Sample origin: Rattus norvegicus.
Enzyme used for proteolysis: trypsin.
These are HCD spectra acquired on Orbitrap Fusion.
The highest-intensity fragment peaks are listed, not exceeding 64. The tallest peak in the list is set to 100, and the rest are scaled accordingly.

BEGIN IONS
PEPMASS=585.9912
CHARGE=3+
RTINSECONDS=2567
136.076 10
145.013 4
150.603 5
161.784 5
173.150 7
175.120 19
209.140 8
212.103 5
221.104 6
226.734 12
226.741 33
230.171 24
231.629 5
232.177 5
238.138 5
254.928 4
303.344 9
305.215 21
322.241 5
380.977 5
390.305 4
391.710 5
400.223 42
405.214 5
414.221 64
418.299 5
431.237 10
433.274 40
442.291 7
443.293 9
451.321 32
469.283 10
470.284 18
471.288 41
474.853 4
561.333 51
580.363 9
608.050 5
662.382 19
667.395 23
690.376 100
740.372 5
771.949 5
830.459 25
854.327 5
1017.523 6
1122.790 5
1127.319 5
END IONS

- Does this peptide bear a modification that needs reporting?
  Yes, this peptide has a TMTpro tag on the N-terminus and a TMTpro tag on K9.

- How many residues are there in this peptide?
  Peptide length = 9 residues.

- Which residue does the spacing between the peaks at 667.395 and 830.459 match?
  A difference of 163.064 is observed; it matches tyrosine (Y), residue mass 163.063.

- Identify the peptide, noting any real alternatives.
  1. [TMTpro]-QQEHVYSEK[TMTpro]: high

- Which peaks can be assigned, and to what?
  136.08,imm. Y
305.22,intact tag
405.21,b4-H2O++
414.22,b4++
433.27,b1
451.32,y1
561.33,b2
580.36,y2
662.38,a3
667.40,y3
690.38,b3
830.46,y4

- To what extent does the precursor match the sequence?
  That is an error of +3.9 ppm, since the calculated m/z is 585.9889.